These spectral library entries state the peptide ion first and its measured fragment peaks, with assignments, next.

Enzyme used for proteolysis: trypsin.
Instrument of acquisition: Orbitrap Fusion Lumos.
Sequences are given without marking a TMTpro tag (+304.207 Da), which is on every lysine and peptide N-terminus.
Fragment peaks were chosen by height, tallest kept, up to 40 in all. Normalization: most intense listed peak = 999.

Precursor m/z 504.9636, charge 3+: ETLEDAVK
226.812 26
226.828 71
227.066 65 int. ED-H2O
230.170 45
243.134 26 int. LE
245.076 76 int. ED
275.698 29 y2++
299.061 26
305.215 51 whole tag
315.694 30
358.160 40 int. LED
376.251 133
388.289 24
389.220 36
400.984 26
418.993 32
434.257 161 b1
450.319 50
451.320 999 y1
461.341 27
489.335 300
507.309 28 a2
517.294 109 b2-H2O
522.357 75
534.304 31
535.305 504 b2
550.389 324 y2
579.378 154
602.420 176
620.394 60 a3
621.428 58 y3
630.379 65 b3-H2O
647.385 24
648.389 404 b3
680.424 36
730.476 37
736.454 62 y4
777.432 126 b4
892.458 358 b5
963.496 113 b6
Estimated probability: 99%

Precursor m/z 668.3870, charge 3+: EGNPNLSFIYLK
120.081 171 Imm-F
136.076 54 Imm-Y
212.102 170 int. NP
226.812 121
226.829 215
230.170 55
249.159 54
351.690 47
359.028 89
377.181 163
379.208 231
386.201 144
394.207 90
394.715 58
400.198 86
408.712 245
451.319 623 y1
465.254 269
482.738 101
491.249 283
499.764 183
508.770 53
550.787 99
564.404 415 y2
577.326 52 a3
583.374 98
588.294 56 b3-NH3
604.316 85
605.320 999 b3
618.895 119
727.466 528 y3
816.417 286 b5
840.551 151 y4
923.443 170
924.450 220
929.501 63 b6
998.522 205 b7-H2O
1016.533 73 b7
1074.655 49 y6
1469.695 56
Estimated probability: 99%

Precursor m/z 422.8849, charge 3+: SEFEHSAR
110.071 228 Imm-H
120.081 145 Imm-F
175.119 111 y1
206.491 59
226.822 999
280.468 78
305.215 139 whole tag
321.125 62
333.188 263 y3
388.287 133
392.246 133 b1
451.320 176
467.733 80 b5++
470.245 321 y4
493.293 128 a2
521.289 314 b2
552.369 140
553.372 165
599.290 123 y5
668.359 110 b3
745.385 103
746.357 102 y6
797.402 116 b4
974.275 66
1156.061 87
Estimated probability: 99%

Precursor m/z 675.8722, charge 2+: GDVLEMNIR
175.119 158 y1
183.149 96
226.816 95
230.170 84
288.203 52 y2
385.217 53 y3-NH3
418.298 100
451.319 157
477.263 169 b2
519.346 54
533.285 298 y4
576.330 173 b3
580.362 68
588.367 75
606.377 138
667.397 104
689.414 161 b4
705.445 89
775.411 57 y6
818.457 288 b5
820.472 259
839.440 63
874.479 461 y7
895.461 72
896.462 194
903.508 93
921.518 144
949.498 73 b6
1046.527 44
1063.539 109 b7
1121.571 136
1176.588 86
1177.592 116
1178.590 199
1189.598 394
1193.609 606
1195.616 964
1196.616 999
1223.609 65
1224.611 74
Estimated probability: 99%

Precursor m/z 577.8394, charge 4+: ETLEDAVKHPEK
110.071 257 Imm-H
226.813 75
226.830 87
230.170 88
305.214 159 whole tag
339.212 328 y3++
388.289 238
398.736 65 y4-H2O++
407.741 103 y4++
434.257 103 b1
451.320 374 y1
461.306 85
472.966 109 y7+++
516.279 73
523.295 80
535.307 183 b2
580.363 242 y2
603.418 62 int. AVK
623.891 99 y5++
631.886 63
648.389 201 b3
676.415 64
677.416 999 y3
716.406 280
718.074 105
718.406 378
718.741 664
739.407 99
747.937 684 b8++
777.430 95 b4
802.469 97
814.474 87 y4
816.467 198 b9++
892.457 337 b5
963.494 232 b6
993.536 159
999.549 158
1000.549 206
1062.564 126 b7
1340.750 72
Estimated probability: 99%